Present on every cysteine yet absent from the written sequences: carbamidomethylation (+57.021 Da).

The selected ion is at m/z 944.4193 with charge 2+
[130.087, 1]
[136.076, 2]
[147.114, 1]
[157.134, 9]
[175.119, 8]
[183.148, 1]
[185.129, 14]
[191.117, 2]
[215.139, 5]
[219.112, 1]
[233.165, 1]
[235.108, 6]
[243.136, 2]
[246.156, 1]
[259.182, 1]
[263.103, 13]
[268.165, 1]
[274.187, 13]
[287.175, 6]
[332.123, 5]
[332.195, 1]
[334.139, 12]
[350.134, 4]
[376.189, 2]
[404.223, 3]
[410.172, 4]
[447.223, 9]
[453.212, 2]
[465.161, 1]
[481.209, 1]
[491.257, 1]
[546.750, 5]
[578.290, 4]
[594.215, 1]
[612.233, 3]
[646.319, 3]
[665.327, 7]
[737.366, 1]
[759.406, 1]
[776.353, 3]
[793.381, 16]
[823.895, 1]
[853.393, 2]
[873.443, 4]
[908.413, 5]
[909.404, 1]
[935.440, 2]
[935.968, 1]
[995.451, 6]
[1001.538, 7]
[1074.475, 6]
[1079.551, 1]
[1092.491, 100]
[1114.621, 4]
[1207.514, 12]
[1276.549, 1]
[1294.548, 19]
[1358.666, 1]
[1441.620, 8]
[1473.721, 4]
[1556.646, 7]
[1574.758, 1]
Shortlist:
- IAFDFSDPSDQSSSSAAR, probability 99%
Molecular formula: C79H118N22O32 | Mass error: -2.2 ppm | Protein match: ELMO domain-containing protein (DPMN_175949, A0A9D4E635) | Location: 316-333 | Taxon: Dreissena polymorpha | Precursor neutral mass: 1886.824 Da
Assigned peaks: 157.134 (a2); 175.119 (y1); 185.129 (b2); 191.117 (internal AF-CO); 219.112 (internal AF); 235.108 (internal FS); 246.156 (y2); 263.103 (internal FD); 332.123 (internal DFS-H2O); 332.195 (b3); 334.139 (internal AFD); 350.134 (internal DFS); 404.223 (y4); 410.172 (internal FDF); 447.223 (b4); 465.161 (internal DFSD); 481.209 (internal AFDF); 491.257 (y5); 546.750 (y11++); 578.290 (y6); 665.327 (y7); 776.353 (y8-NH3); 793.381 (y8); 908.413 (y9); 1074.475 (y11-H2O); 1092.491 (y11); 1207.514 (y12); 1276.549 (y13-H2O); 1294.548 (y13); 1441.620 (y14); 1556.646 (y15)

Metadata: The sample material stems from Dreissena polymorpha. Cleavage enzyme: trypsin. Instrument: Q Exactive HF.